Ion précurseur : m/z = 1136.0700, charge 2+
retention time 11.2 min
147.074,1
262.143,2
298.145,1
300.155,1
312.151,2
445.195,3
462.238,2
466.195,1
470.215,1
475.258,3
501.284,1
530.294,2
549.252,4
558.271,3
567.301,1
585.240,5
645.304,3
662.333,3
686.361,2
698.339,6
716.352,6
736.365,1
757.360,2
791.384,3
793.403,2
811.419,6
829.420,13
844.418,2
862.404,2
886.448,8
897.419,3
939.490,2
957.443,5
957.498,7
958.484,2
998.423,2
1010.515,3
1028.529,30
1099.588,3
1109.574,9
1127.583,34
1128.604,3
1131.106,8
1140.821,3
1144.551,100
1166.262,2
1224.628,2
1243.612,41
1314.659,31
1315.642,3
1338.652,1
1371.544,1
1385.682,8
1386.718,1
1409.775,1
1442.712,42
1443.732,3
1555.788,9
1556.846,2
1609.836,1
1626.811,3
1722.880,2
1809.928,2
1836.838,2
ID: DTLDLSALGAAVPNAAELSAEDK
Confidence in the match: 99%
Mods: none
Molecular formula: C96H159N25O38
Theoretical neutral mass: 2270.1278 Da
Precursor mass error: -1.0 ppm
Matched intensity: 85%
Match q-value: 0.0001
Neutral mass: 2270.125 Da
Stretches of unproven order: D1-D4, N14-A15, A20-E21, D22-K23
Ion assignments: y2 = 262.143, b3-18 = 312.151, b4 = 445.195, y5 = 549.252, b5 = 558.271, b6 = 645.304, y6 = 662.333, b7-18 = 698.339, b7 = 716.352, y7 = 791.384, b8-18 = 811.419, b8 = 829.420, y8-18 = 844.418, y8 = 862.404, b9 = 886.448, b10-18 = 939.490, b10 = 957.498, b11-18 = 1010.515, b11 = 1028.529, b12-18 = 1109.574, b12 = 1127.583, y11 = 1144.551, b13 = 1224.628, y12 = 1243.612, y13 = 1314.659, y14 = 1385.682, y15 = 1442.712, y16 = 1555.788, b17 = 1609.836, y17 = 1626.811, b18 = 1722.880, b19 = 1809.928

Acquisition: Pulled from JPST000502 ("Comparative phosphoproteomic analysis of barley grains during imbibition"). The study asks how after-ripening, which reduces grain dormancy, changes phosphosignaling in barley embryos during water imbibition. Freshly harvested and after-ripened half-grains were imbibed for 0, 1, 3 and 10 h, and the phosphoproteomes of the dissected embryos were compared. Protein cleavage by trypsin. Instrument of acquisition: TripleTOF 5600.